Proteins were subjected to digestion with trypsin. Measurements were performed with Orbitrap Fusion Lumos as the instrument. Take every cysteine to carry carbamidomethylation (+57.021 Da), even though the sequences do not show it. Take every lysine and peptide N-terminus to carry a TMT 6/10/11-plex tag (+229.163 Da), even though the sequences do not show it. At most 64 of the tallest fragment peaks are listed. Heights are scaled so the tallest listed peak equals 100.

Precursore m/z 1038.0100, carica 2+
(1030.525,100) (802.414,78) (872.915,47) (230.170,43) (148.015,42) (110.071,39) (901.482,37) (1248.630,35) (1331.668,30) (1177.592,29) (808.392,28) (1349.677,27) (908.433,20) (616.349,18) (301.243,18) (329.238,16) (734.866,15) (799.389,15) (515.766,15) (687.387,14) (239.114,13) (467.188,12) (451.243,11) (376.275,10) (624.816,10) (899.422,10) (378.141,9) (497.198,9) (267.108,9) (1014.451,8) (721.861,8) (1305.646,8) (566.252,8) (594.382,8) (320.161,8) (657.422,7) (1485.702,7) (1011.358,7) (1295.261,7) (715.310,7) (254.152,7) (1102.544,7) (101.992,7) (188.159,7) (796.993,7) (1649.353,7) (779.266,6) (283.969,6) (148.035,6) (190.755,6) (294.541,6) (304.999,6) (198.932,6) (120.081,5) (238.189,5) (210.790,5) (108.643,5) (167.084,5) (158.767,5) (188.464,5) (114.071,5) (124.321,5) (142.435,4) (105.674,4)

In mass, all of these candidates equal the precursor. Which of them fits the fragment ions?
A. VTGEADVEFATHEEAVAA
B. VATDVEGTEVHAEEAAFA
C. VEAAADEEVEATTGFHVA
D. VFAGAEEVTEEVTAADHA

Answer: A
b and y ions matched to peaks: 12 for A, 3 for B, 1 for C and 1 for D.

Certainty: confident, 99%
Interpreted peaks: 110.071 H immonium, 120.081 F immonium, 230.170 cleaved tag, 239.114 internal TH, 267.108 internal HE, 301.243 a1, 320.161 internal FAT, 329.238 b1, 467.188 internal HEEA, 497.198 internal THEE, 616.349 b4, 687.387 b5, 734.866 b12-H2O^2, 799.389 b13-H2O^2, 802.414 b6, 808.392 b13^2, 872.915 b14^2, 899.422 b15-H2O^2, 901.482 b7, 908.433 b15^2, 1030.525 b8, 1177.592 b9, 1248.630 b10, 1331.668 b11-H2O, 1349.677 b11